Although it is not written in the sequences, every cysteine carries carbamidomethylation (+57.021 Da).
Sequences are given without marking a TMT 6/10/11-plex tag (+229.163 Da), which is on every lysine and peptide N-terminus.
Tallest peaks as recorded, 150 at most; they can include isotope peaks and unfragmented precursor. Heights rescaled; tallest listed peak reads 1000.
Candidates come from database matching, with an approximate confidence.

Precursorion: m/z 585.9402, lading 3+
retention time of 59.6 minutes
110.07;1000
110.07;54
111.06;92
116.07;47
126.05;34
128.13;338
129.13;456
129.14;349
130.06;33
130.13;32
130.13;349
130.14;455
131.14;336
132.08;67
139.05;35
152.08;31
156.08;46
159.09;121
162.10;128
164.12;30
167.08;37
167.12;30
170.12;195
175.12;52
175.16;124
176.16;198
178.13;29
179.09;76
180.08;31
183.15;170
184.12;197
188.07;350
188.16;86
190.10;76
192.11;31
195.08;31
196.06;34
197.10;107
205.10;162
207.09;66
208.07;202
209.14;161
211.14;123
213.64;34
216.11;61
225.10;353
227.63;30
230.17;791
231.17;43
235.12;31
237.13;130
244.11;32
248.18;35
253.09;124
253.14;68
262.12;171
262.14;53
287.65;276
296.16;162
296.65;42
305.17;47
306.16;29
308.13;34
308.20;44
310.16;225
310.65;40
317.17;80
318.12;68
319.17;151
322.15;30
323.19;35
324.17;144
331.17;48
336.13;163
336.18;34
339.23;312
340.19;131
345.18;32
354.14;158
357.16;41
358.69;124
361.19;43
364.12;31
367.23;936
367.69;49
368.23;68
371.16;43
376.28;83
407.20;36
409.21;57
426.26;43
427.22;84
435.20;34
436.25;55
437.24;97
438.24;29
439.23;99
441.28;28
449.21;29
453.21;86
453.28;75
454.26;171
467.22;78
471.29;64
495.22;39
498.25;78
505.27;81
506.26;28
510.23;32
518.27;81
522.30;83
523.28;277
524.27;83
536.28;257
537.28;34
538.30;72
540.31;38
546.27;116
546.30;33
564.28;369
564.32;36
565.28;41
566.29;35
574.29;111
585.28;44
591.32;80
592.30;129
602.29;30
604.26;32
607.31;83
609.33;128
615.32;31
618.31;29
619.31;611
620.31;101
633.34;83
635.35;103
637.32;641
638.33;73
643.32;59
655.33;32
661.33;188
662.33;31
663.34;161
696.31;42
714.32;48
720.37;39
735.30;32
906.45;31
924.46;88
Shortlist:
1) HSS[Phospho]NPPLESHVGW (confidence 0.98)
Elemental formula: C72[13C]4H112N20[15N]O25P; Theoretical neutral mass: 1754.7980 Da; Error: +0.4 ppm; Share of listed intensity explained: 55%; Cleavages seen: 9 of 12; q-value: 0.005; Protein match: La-related protein 1 (LARP1, Q6PKG0); Location: 822-834; Organism: Homo sapiens; Observed mass: 1754.799 Da; Order not fixed by the main ion series: S3-N4, P6-L7, E8-S9
Ions assigned:
y1: 205.10
y2: 262.12
y3: 361.19
y4: 498.25
y6: 714.32
y8: 924.46
b1: 367.23
b1^2: 184.12
b2: 454.26
b2^2: 227.63
b4: 735.30
y2-H2O: 244.11
y6-H2O: 696.31
y8-H2O: 906.45
b2-H2O: 436.25
b3-H3PO4: 523.28
b3-H3PO4^2: 262.14
b4-H3PO4: 637.32
b4-H3PO4^2: 319.17
b5-H3PO4^2: 367.69
a1: 339.23
a2: 426.26
int. SHV-H2O: 306.16
int. PPL: 308.20
int. SHV: 324.17
int. ESH-H2O: 336.13
int. PLE: 340.19
int. ESH: 354.14
int. PLES: 427.22
int. PPLE: 437.24
int. ESHV: 453.21
int. LESH: 467.22
int. PPLES: 524.27
int. PLESH: 564.28
int. PPLESH: 661.33
int. PLESHV: 663.34
imm H: 110.07
imm W: 159.09
whole tag: 230.17
tag reporter: 128.13
tag reporter: 129.13
tag reporter: 129.14
tag reporter: 130.13
tag reporter: 130.13
tag reporter: 130.14
tag reporter: 131.14
whole tag isotope: 231.17
b1 isotope: 368.23
int. PPLE isotope: 438.24
int. PLESH isotope: 565.28
b4-H3PO4 isotope: 638.33
int. PPLESH isotope: 662.33

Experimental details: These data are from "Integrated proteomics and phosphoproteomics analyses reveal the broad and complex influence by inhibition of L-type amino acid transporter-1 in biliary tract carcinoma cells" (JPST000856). Sample from Homo sapiens. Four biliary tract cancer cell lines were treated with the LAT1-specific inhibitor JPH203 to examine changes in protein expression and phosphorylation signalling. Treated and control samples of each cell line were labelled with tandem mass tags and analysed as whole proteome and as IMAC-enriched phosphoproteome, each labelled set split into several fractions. Cells treated with JPH203 for 1 day; proteins digested, TMT-labelled, phosphopeptides enriched by immobilized metal affinity chromatography (IMAC) or whole proteome analysed; fractionated; LC-MS/MS on Q Exactive with MS2-based TMT quantitation. Recorded for this sample: strain: KKU-100; material: biliary tract cancer cells; extract: IMAC phosphopeptide enrichment. The digest was prepared with trypsin. For these measurements the instrument was Q Exactive.